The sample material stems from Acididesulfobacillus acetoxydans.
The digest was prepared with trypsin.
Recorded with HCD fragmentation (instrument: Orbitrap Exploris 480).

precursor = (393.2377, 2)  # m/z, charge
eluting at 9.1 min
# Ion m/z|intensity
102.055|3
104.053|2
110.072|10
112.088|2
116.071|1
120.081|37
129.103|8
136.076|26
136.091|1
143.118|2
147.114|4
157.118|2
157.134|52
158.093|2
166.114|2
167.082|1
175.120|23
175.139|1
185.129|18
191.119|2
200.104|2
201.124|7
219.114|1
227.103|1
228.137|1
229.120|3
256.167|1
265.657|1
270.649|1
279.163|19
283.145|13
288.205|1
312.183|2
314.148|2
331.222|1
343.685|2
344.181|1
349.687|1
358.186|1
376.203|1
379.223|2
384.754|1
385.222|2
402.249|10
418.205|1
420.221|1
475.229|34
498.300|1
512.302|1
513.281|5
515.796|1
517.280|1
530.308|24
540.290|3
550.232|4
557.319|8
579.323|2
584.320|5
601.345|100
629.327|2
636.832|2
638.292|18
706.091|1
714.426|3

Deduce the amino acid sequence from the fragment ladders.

Precursor m/z 393.2377, charge 2+, neutral mass 784.461 Da.

The y series is read from the C-terminus and starts from water plus a proton (19.018):
y1 175.120: +156.102 = R
y2 288.205: +113.085 = L/I
y3 402.249: +114.044 = N
y4 530.308: +128.059 = Q
y5 601.345: +71.037 = A
y6 714.426: +113.081 = L/I
Last y -> MH+ (whole peptide): 71.04 = A

b ions: N-terminus first, starting mass one proton (1.007):
b2 185.129: +184.122 = perhaps A + L/I (order unknown)
b3 256.167: +71.038 = A

The peptide ALAQNLR is the match, with a theoretical mass of 784.456 Da. Caveat: nothing in these steps tells L from I.

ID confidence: very high
Peak annotations:
601.345	y5+
157.134	a2+
530.308	y4+
175.120	y1+
185.129	b2+
402.249	y3+
513.281	y4-NH3+
584.320	y5-NH3+
714.426	y6+
200.104	internal-AQ
112.088	imm(R-NH3)
158.093	y1-NH3+
385.222	y3-NH3+
314.148	internal-AQN
288.205	y2+
265.657	y4++
228.137	internal-NL
256.167	b3+